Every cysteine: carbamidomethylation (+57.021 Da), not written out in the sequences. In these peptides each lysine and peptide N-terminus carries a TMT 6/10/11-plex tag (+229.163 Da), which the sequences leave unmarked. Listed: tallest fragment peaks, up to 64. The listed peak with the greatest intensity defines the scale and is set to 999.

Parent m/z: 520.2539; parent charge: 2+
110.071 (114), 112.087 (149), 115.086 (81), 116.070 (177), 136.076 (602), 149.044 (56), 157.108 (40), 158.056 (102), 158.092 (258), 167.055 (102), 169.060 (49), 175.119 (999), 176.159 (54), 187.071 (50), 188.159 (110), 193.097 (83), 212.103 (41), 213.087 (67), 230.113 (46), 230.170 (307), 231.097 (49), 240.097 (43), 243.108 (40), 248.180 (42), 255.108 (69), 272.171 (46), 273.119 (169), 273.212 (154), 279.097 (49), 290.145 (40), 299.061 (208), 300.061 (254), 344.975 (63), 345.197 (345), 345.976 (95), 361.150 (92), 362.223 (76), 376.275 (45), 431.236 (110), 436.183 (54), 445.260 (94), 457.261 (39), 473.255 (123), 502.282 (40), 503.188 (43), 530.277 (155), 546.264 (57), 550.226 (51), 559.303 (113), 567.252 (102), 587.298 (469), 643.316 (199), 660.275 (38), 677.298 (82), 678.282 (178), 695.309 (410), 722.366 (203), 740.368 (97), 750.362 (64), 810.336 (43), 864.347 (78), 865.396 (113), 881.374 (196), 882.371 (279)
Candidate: N[Deamidated]QGGYDR (prob. 0.99)
Elemental formula: C40[13C]4H67N12[15N]O16 | Precursor mass error: -0.1 ppm | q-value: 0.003 | From protein: RNA-binding protein 3 (RBM3, P98179) | Stretches of unproven order: none
Annotation:
112.087,imm(R-NH3)
136.076,imm(Y)
157.108,y1-H2O
158.092,y1-NH3
175.119,y1
230.170,tag ion
243.108,QGG internal
273.119,y2-NH3
279.097,YD internal
290.145,y2
345.197,b1
436.183,y3-NH3
445.260,a2
473.255,b2
502.282,a3
530.277,b3
550.226,y5-NH3
559.303,a4
567.252,y5
587.298,b4
677.298,y6-H2O
678.282,y6-NH3
695.309,y6
722.366,a5
750.362,b5
865.396,b6

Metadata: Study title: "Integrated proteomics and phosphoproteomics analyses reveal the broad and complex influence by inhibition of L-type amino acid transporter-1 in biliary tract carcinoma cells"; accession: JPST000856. Taxonomy: Homo sapiens. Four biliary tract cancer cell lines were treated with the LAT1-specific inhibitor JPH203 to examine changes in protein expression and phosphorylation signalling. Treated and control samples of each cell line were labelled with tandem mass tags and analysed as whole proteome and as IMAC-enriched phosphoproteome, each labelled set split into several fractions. The sample: strain: KKU-100; material: biliary tract cancer cells; extract: whole proteome. The protease here was trypsin. What were the spectra measured on? Q Exactive.